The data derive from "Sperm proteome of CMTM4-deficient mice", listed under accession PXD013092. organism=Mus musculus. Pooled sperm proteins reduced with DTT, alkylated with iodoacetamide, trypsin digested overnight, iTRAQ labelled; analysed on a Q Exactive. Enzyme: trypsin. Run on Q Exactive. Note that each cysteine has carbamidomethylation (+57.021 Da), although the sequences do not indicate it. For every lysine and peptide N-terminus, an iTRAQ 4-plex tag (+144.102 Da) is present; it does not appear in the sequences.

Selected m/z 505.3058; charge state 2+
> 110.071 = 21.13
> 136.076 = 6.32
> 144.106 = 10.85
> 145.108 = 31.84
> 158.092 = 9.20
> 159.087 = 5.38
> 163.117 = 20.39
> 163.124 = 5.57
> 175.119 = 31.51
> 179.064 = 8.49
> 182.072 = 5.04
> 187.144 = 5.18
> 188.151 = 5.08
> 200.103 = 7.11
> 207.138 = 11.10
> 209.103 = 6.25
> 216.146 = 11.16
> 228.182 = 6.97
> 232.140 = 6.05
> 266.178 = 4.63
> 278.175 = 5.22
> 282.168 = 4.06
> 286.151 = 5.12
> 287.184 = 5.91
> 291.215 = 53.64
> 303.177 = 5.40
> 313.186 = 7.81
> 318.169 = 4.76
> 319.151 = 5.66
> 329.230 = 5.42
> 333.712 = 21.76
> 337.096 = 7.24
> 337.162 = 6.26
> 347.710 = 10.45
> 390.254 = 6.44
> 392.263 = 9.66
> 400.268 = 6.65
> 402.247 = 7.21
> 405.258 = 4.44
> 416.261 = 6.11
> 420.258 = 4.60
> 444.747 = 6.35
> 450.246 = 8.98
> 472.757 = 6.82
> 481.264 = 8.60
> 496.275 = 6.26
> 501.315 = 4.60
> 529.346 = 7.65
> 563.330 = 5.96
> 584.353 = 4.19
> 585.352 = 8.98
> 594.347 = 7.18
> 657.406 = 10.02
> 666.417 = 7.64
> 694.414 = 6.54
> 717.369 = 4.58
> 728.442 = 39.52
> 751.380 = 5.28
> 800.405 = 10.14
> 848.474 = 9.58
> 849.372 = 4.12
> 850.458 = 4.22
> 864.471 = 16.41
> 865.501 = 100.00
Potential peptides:
  HAQIIAGR - very high
Monoisotopic mass: 1008.5950 Da
Precursor mass error: +2.0 ppm
Protein match: Protein deacetylase HDAC6 (Hdac6, Q9Z2V5)
Organism: Mus musculus
Measured neutral mass: 1008.597 Da
What each peak is: 110.071 is imm H, 145.108 is cleaved tag, 158.092 is y1-NH3, 175.119 is y1, 232.140 is y2, 282.168 is b1, 286.151 is y3-NH3, 303.177 is y3, 313.186 is AQI internal, 416.261 is y4, 481.264 is b3, 529.346 is y5, 594.347 is b4, 657.406 is y6, 728.442 is y7